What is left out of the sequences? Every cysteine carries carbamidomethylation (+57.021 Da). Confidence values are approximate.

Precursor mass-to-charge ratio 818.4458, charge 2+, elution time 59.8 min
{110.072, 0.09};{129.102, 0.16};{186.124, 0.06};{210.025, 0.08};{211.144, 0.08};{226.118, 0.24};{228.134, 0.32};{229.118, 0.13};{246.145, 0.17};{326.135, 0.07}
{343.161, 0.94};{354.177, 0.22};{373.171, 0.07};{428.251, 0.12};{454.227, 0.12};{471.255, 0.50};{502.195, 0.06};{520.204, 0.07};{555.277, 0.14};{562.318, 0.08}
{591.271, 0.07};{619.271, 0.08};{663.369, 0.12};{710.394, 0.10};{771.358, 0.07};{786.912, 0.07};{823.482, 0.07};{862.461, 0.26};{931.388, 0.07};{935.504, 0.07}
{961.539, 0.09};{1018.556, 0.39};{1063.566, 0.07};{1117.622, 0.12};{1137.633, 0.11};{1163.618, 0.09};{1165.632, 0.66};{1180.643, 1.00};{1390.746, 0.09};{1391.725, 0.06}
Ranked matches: {"LNDLPSQRIQPQQV": "probable, 90%"}
Precursor mass error: +1.9 ppm | Cleavages seen: 5 of 13 | From protein: Peroxisomal acyl-coenzyme A oxidase 1 (ACOX1, Q15067) | Position in protein: 455-468 | Order not shown by the fragments: L1-N2, P5-Q10, P11-Q12, Q13-V14
Peak annotations:
{110.072, 0.09} ?;{129.102, 0.16} ?;{186.124, 0.06} ?;{210.025, 0.08} ?;{211.144, 0.08} LP internal;{226.118, 0.24} QP internal;{228.134, 0.32} b2;{229.118, 0.13} y2-NH3;{246.145, 0.17} y2;{326.135, 0.07} b3-NH3
{343.161, 0.94} b3;{354.177, 0.22} QPQ internal;{373.171, 0.07} ?;{428.251, 0.12} ?;{454.227, 0.12} y4-NH3;{471.255, 0.50} y4;{502.195, 0.06} ?;{520.204, 0.07} ?;{555.277, 0.14} ?;{562.318, 0.08} ?
{591.271, 0.07} ?;{619.271, 0.08} ?;{663.369, 0.12} ?;{710.394, 0.10} PSQRIQ internal;{771.358, 0.07} ?;{786.912, 0.07} ?;{823.482, 0.07} ?;{862.461, 0.26} ?;{931.388, 0.07} ?;{935.504, 0.07} ?
{961.539, 0.09} ?;{1018.556, 0.39} ?;{1063.566, 0.07} ?;{1117.622, 0.12} ?;{1137.633, 0.11} a10;{1163.618, 0.09} y10-NH3;{1165.632, 0.66} b10;{1180.643, 1.00} y10;{1390.746, 0.09} b12;{1391.725, 0.06} y12-NH3

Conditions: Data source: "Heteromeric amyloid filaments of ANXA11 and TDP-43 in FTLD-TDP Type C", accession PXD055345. Derived from Homo sapiens. Experimental condition: material: prefrontal cortex, sarkosyl-insoluble filament extract; clinical group: FTLD-TDP type C; extract: sarkosyl-insoluble, chymotrypsin digest; fraction: 2. Proteolytic enzyme: chymotrypsin. Instrument: Q Exactive Plus; fragmentation: HCD.